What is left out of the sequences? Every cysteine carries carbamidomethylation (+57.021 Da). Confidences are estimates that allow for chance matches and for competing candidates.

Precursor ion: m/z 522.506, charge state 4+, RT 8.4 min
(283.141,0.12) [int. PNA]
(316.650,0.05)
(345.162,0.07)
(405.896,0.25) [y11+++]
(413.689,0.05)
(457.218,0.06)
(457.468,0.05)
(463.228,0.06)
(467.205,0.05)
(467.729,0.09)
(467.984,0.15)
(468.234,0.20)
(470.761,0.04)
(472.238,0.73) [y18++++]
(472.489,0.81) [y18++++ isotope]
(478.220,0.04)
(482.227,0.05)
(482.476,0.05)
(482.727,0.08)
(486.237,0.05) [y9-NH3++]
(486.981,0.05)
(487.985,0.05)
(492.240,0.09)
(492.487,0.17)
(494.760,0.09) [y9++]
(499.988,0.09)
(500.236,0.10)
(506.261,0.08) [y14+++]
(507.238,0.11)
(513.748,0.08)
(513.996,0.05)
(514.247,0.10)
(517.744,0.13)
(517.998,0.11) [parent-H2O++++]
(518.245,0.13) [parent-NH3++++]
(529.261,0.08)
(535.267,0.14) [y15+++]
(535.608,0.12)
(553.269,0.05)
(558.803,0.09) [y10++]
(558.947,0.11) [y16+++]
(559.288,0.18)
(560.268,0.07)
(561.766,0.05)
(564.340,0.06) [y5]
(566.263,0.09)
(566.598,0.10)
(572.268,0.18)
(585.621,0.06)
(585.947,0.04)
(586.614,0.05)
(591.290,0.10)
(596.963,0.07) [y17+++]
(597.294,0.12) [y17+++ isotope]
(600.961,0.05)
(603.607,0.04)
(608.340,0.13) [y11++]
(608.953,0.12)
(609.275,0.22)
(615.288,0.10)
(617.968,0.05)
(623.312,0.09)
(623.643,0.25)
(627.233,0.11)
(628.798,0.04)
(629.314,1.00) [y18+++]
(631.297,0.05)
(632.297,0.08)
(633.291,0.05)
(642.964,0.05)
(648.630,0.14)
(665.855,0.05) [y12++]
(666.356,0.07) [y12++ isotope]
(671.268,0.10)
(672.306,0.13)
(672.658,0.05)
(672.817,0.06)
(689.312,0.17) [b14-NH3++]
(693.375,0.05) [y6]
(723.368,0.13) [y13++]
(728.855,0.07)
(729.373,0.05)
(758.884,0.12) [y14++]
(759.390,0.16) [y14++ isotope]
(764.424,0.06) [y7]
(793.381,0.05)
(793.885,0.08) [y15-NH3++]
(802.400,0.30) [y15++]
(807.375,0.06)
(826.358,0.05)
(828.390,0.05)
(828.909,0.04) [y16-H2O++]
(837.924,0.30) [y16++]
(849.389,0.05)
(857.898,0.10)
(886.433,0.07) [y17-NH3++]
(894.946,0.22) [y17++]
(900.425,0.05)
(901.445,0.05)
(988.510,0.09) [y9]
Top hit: SNPNASADDVKSHAESTTKK
Estimated confidence: confident
Formula: C84H139N27O35
Theoretical neutral mass: 2085.9927 Da
Matched intensity: 51%
Protein's organism: Myxococcus xanthus
Neutral mass: 2085.995 Da
Order taken from the database: S1-N2, S12-H13, S16-K20

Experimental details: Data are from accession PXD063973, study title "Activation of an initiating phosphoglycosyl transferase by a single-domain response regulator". The origin of the sample is Myxococcus xanthus DK 1622. Sample conditions: strain: DK1622 background; material: cells. The enzyme used for digestion was trypsin. Spectra were acquired by HCD fragmentation; the instrument was Orbitrap Exploris 480.